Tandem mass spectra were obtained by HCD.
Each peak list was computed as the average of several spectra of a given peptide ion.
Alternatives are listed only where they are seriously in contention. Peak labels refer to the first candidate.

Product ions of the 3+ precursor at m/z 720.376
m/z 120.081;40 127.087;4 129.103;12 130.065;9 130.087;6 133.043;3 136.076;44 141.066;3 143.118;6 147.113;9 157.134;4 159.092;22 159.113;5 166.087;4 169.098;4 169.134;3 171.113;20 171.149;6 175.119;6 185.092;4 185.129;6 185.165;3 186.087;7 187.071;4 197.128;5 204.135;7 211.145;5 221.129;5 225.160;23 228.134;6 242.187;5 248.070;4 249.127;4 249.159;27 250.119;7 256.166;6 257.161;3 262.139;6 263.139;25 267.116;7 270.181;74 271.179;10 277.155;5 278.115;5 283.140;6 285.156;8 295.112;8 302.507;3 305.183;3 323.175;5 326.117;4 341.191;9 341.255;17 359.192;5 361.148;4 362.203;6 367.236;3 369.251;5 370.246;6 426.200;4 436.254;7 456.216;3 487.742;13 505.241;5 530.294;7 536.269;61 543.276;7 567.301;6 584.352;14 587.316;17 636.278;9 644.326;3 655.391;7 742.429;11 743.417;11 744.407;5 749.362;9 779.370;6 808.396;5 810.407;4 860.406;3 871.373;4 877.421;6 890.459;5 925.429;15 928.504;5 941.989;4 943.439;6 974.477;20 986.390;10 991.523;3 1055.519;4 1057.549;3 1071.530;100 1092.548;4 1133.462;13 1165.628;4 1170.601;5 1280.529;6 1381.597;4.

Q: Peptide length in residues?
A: 21 residues in total.

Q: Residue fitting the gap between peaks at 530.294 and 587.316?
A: A residue mass of 57.021, that of glycine (G), matches the observed gap of 57.022.

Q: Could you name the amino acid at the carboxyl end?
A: K (lysine).

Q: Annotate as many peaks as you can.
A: y1 +K (147.113), y2 +G (204.135), y3 +T (305.183), y4 +G (362.203), y6 +PA (530.294), y7 +G (587.316), y11 (991.523), y19 2+ (941.989), b2 +YI (277.155), b9 (1055.519), y1-H2O (129.103), y1-NH3 (130.087), y7-H2O 2+ (285.156), a2 (249.159), int. GPAG (283.140), imm(F) (120.081), imm(Y) (136.076)

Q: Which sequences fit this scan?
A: YIANILDHDITFGVGPAGTGK (0.99)